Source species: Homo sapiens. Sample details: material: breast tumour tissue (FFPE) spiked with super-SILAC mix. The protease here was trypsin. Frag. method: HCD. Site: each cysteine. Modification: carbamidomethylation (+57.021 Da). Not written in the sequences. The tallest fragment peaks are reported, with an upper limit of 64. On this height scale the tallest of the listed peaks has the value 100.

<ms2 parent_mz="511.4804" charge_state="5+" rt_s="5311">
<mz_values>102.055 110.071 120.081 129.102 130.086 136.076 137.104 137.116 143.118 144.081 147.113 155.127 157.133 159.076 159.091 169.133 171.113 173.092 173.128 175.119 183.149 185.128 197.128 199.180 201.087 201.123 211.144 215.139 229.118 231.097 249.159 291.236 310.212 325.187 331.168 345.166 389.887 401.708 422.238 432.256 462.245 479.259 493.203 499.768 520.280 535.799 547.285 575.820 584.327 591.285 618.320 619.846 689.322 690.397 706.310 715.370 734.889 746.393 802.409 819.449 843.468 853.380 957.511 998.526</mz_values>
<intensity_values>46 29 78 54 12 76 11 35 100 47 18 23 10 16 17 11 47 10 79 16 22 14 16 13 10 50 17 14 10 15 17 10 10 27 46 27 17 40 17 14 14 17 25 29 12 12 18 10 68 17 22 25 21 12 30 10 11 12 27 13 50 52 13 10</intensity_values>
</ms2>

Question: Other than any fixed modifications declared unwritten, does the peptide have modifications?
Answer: Yes; deamidation on N20.

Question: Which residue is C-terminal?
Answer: Lysine (K)

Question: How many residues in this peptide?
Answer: The peptide is 23 residues long.

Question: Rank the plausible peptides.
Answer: VAPEEHPVLLTEAPLNPKAN[Deamidated]REK
Conf.: very high
Other candidates: nothing close

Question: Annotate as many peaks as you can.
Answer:
imm. E: 102.055
imm. H: 110.071
y1-H2O: 129.102
y1-NH3: 130.086
a2: 143.118
y1: 147.113
b2: 171.113
int PVL: 310.212
int PLN: 325.187
y10+++: 389.887
y7++: 422.238
y3: 432.256
y8++: 479.259
int PEEH: 493.203
y9++: 535.799
y4: 547.285
y10++: 584.327
y5: 618.320
y11++: 619.846
int PEEHPV: 689.322
y13++: 734.889
y7: 843.468
y8: 957.511

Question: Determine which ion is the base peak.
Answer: m/z 143.118 is identified as a2, representing the first 2 residues (VA), charge 1+, minus CO.